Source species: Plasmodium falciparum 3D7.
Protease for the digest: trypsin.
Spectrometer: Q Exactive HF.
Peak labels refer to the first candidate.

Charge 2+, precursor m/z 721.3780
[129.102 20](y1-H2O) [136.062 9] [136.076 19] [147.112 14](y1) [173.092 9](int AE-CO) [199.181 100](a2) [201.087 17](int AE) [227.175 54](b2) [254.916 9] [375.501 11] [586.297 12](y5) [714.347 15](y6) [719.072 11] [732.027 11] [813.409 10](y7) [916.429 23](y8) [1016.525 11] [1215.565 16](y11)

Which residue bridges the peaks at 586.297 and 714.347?
The spacing comes out at 128.050. That corresponds to glutamine (Q), residue mass 128.059.

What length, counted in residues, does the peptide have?
Its length is 13 residues.

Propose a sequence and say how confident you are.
{"LIAEVCVQSHSQK": "99%"}